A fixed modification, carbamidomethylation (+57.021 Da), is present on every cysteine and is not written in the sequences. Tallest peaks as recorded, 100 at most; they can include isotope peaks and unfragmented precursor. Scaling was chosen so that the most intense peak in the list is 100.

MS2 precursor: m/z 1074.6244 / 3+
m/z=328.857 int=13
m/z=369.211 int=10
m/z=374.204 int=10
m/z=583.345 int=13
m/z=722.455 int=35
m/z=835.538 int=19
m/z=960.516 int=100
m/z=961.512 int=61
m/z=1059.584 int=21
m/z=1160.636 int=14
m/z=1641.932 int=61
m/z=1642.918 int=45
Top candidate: TVPNKLLGVLLM(ox)VSVPTGLLTVPFLENVNK 0.60
Annotation: int PTGL (369.211); int PTGLLT (583.345); y8 (960.516); y8+i (961.512); y9 (1059.584); y10 (1160.636); y15 (1641.932)

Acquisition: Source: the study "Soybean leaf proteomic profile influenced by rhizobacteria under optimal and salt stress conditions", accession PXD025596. This one is from Glycine max. Experimental condition: material: leaf; setting: growth chamber, vermiculite; time: 28 days after planting. The peptides come from proteins digested with trypsin. Note that the instrument was Q Exactive HF.